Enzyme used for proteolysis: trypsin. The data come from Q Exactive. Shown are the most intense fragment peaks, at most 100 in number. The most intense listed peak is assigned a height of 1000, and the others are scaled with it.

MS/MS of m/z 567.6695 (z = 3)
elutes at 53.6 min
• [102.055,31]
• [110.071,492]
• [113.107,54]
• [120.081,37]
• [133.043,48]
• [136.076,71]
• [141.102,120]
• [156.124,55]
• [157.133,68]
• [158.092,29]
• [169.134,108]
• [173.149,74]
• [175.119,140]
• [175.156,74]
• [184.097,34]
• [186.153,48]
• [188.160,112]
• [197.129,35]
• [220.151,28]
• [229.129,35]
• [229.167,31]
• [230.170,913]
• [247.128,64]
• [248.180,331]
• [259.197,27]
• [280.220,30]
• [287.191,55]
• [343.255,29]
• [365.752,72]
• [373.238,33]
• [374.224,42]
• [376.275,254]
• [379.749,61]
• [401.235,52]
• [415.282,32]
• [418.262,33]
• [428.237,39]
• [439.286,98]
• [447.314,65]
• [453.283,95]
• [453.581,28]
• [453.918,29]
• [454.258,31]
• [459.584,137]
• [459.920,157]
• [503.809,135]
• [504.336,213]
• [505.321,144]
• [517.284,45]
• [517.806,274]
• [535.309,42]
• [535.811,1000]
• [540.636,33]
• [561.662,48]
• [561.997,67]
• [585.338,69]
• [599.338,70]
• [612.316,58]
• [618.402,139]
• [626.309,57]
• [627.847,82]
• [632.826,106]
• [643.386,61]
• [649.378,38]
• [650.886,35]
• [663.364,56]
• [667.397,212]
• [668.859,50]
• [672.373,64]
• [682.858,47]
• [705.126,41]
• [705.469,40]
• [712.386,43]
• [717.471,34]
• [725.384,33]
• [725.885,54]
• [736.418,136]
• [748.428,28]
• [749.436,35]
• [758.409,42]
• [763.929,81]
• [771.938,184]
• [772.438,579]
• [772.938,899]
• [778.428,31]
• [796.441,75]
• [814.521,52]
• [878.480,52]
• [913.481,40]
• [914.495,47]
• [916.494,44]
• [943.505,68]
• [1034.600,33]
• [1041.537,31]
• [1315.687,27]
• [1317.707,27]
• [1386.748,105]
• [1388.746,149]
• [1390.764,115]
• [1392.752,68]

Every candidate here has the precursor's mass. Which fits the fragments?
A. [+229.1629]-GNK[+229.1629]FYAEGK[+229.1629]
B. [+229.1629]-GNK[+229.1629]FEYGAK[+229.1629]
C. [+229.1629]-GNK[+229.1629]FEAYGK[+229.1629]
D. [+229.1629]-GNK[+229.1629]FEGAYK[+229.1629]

Choice B ([+229.1629]-GNK[+229.1629]FEYGAK[+229.1629]). The b and y ion matches total 9 for A, 16 for B, 12 for C and 12 for D.

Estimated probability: 99%
Annotation: y1+ at 376.275; y2+ at 447.314; y3+ at 504.336; y4+ at 667.397; y5+ at 796.441; y6+ at 943.505; y7++ at 650.886; b1+ at 287.191; b2+ at 401.235; b3++ at 379.749; b4++ at 453.283; b5+ at 1034.600; b5++ at 517.806; b6++ at 599.338; b7++ at 627.847; b8++ at 663.364; y5-H2O+ at 778.428; a1+ at 259.197; a2+ at 373.238; parent-H2O+++ at 561.662; parent-NH3+++ at 561.997; imm(E) at 102.055; imm(F) at 120.081; imm(Y) at 136.076; intact tag at 230.170